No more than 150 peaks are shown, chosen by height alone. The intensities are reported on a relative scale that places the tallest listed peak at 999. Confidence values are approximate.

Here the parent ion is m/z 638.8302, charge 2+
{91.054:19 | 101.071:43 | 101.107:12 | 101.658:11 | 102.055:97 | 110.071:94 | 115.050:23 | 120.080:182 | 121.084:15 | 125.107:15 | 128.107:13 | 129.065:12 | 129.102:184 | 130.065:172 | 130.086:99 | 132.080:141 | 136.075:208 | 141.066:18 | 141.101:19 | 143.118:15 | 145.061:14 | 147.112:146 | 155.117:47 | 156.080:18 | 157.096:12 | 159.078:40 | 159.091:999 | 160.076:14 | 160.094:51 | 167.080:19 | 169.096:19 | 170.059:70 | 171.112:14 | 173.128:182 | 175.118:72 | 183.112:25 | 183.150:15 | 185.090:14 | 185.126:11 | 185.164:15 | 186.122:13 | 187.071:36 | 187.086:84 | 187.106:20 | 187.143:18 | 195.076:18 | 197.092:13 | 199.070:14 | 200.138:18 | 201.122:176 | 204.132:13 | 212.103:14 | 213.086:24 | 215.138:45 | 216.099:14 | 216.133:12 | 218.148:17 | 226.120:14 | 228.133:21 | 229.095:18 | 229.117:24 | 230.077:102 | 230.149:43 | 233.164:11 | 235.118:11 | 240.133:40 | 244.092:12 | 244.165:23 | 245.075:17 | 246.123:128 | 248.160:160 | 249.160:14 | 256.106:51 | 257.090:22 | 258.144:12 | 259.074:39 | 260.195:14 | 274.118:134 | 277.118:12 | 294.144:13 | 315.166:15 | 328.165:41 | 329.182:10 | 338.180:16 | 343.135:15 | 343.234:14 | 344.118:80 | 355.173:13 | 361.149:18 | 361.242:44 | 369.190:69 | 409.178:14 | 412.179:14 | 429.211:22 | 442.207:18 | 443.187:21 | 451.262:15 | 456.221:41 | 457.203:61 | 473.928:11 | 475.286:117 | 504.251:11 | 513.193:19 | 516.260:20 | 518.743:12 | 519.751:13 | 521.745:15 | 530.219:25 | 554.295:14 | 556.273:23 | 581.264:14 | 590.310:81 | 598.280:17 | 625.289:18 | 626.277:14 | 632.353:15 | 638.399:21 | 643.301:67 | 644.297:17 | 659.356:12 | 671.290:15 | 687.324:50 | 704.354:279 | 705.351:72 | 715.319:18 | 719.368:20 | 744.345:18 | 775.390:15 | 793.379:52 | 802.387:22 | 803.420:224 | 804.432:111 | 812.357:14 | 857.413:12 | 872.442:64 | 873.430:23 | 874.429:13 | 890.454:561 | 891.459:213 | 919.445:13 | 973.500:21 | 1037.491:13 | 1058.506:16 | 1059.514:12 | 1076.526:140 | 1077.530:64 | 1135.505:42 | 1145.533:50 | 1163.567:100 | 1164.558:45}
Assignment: LSWSVNDNITK
Chance of being right: 99%
Modifications: none
Formula: C56H89N15O19
Calculated monoisotopic mass: 1275.6459 Da
Precursor mass error: -0.1 ppm
Explained intensity: 62%
Bond coverage: 10 of 10
Protein's organism: Mytilus edulis
Precursor neutral mass: 1275.646 Da
Order taken from the database: none
Fragment assignments:
y1: 147.112
y2: 248.160
y3: 361.242
y4: 475.286
y5: 590.310
y6: 704.354
y7: 803.420
y8: 890.454
y9: 1076.526
y10: 1163.567
b2: 201.122
y1-H2O: 129.102
y1-NH3: 130.086
y2-H2O: 230.149
y3-H2O: 343.234
y6-NH3: 687.324
y8-H2O: 872.442
y8-NH3: 873.430
b2-H2O: 183.112
b3-H2O: 369.190
b4-H2O: 456.221
a2: 173.128
internal SV-H2O: 169.096
internal SV: 187.106
internal IT-CO: 187.143
internal NI-CO: 200.138
internal IT: 215.138
internal NI: 228.133
internal ND: 230.077
internal SW-CO: 246.123
internal SW-H2O: 256.106
internal SW: 274.118
internal NIT: 329.182
internal SWS-H2O: 343.135
internal NDN: 344.118
internal SWS: 361.149
internal VNDN: 443.187
internal NDNI: 457.203
immonium K: 101.107
immonium W: 159.091
immonium W iso1: 160.094
y2 iso1: 249.160
y6 iso1: 705.351
y8-NH3 iso1: 874.429
y8 iso1: 891.459
y9 iso1: 1077.530

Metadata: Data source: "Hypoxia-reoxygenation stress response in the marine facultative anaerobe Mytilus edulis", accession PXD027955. Sample source (organism): Mytilus edulis. Experimental condition: material: digestive gland mitochondria; extract: phosphoprotein enrichment; treatment: normoxic control. Peptides were generated by digestion with trypsin. The instrument used was Q Exactive.